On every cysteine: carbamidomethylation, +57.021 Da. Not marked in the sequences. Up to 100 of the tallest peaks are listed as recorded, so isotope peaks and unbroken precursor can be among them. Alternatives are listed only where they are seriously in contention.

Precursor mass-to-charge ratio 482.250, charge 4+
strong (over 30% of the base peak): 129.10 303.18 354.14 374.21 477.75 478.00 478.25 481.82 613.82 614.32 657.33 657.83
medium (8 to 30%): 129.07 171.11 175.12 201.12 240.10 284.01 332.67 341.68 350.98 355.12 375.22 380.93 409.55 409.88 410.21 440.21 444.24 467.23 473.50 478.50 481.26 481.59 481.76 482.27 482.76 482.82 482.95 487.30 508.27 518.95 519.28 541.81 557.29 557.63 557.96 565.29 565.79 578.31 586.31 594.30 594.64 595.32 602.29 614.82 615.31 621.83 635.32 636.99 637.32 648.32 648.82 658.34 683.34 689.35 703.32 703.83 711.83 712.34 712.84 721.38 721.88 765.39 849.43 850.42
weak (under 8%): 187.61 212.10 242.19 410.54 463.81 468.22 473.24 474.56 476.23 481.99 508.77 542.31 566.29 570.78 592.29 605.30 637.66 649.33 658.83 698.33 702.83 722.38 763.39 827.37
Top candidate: QQDLKSPNQRDEIAGAR
Match confidence: 0.99
Could also be: none
Modified residues: none | Monoisotopic mass: 1924.9715 Da | Protein: Catenin alpha-3 (CTNNA3, Q9UI47) | Position in protein: 192-208 | Protein's organism: Homo sapiens | Precursor neutral mass: 1924.971 Da | Residues the ladder does not order: R10-E12, G15-A16
Annotated peaks: 175.12 (y1), 303.18 (y3), 374.21 (y4), 187.61 (y4^2), 487.30 (y5), 444.24 (y8^2), 508.27 (y9^2), 565.29 (y10^2), 613.82 (y11^2), 409.55 (y11^3), 657.33 (y12^2), 721.38 (y13^2), 518.95 (y14^3), 557.29 (y15^3), 605.30 (y11-NH3^2), 648.32 (y12-H2O^2), 240.10 (b2-NH3), 354.14 (b3-H2O), 355.12 (b3-NH3), 467.23 (b4-H2O), 595.32 (b5-H2O), 683.34 (b6-NH3), 341.68 (b6-H2O^2), 711.83 (b12-NH3^2), 477.75 (p-H2O^4), 478.00 (p-NH3^4), 129.07 (int(AG)), 212.10 (int(PN)), 242.19 (int(LK)), 375.22 (y4 13C), 409.88 (y11^3 13C), 478.25 (p-NH3^4 13C), 478.50 (p-NH3^4 13C2), 508.77 (y9^2 13C), 519.28 (y14^3 13C), 557.63 (y15^3 13C), 557.96 (y15^3 13C2), 565.79 (y10^2 13C), 566.29 (y10^2 13C2), 614.32 (y11^2 13C), 614.82 (y11^2 13C2), 648.82 (y12-H2O^2 13C), 649.33 (y12-H2O^2 13C2), 657.83 (y12^2 13C), 658.34 (y12^2 13C2), 658.83 (y12^2 13C3), 712.34 (b12-NH3^2 13C), 712.84 (b12-NH3^2 13C2), 721.88 (y13^2 13C), 722.38 (y13^2 13C2)

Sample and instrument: Species: Homo sapiens. Peptides were generated by digestion with trypsin. Ion dissociation was performed by HCD.